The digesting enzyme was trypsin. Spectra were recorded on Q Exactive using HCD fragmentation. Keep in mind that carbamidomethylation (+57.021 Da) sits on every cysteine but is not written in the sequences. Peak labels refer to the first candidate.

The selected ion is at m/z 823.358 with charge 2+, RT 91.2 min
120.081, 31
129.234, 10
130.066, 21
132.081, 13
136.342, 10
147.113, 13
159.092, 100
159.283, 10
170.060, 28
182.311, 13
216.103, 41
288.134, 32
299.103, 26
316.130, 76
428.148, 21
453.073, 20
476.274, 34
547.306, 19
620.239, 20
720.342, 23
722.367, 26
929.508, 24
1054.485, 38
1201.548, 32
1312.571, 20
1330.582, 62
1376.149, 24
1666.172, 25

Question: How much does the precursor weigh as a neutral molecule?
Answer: 1644.701 Da, obtained as 2 × (m/z − 1.00728).

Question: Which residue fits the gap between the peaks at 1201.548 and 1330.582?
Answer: The step is 129.034; glutamate (E) has residue mass 129.043 and matches it.

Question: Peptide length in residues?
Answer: Residue count: 13.

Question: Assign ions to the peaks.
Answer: 147.113 y1, 476.274 y4, 547.306 y5, 1201.548 y10, 1330.582 y11, 316.130 b2, 1312.571 y11-H2O, 288.134 a2, 120.081 immonium F, 159.092 immonium W

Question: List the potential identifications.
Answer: WEEFDDNYASLEK, high

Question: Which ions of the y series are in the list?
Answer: y1, y4, y5, y10 and y11.

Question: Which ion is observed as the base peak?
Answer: That's immonium W at m/z 159.092, in other words the immonium ion of tryptophan.

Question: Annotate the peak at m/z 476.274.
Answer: m/z 476.274 corresponds to y4, i.e. the last 4 residues (SLEK), charge 1+.